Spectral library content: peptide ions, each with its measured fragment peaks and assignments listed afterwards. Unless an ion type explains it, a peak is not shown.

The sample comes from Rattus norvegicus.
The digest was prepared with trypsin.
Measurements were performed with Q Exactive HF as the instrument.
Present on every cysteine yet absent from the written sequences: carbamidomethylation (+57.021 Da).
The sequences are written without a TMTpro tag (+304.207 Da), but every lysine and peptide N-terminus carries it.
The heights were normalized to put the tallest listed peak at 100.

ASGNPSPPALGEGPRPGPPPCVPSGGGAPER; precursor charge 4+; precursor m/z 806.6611
[175.119,7] [y1]  [266.150,9] [internal PPA]  [376.251,9] [b1]  [379.234,6] [internal PPAL]  [384.188,6] [y3-NH3]  [463.283,6] [b2]  [520.304,12] [b3]  [606.353,8] [a4]
[634.347,100] [b4]  [643.315,8] [y7]  [730.347,13] [y8]  [731.401,9] [b5]  [790.440,16] [a6]  [800.420,19] [b6-H2O]  [818.432,62] [b6]  [827.400,70] [y9]
[926.467,4] [y10]  [1183.550,5] [y12]  [1280.604,4] [y13]  [1377.657,5] [y14]  [1531.730,8] [y16]  [1846.973,3] [b17]  [2292.124,7] [y24-NH3]  [2389.177,23] [y25-NH3]
Confidence: confident

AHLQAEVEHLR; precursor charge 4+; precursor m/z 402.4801
[110.071,100] [Imm-H]  [175.119,16] [y1]  [213.135,5] [y3++]  [223.155,3] [internal HL-CO]  [242.150,3] [internal LQ]  [249.098,3] [internal EH-H2O]  [251.151,6] [internal HL]  [267.107,5] [internal EH]
[288.203,21] [y2]  [305.214,9] [cleaved tag]  [348.257,9] [a1]  [376.252,47] [b1]  [377.730,7] [b4++]  [408.235,3] [y3-NH3]  [413.249,4] [b5++]  [425.262,29] [y3]
[478.271,6] [b10+++]  [485.315,7] [a2]  [513.310,55] [b2]  [536.296,7] [y4-H2O]  [554.304,7] [y4]  [626.394,4] [b3]  [653.373,3] [y5]
Confidence: confident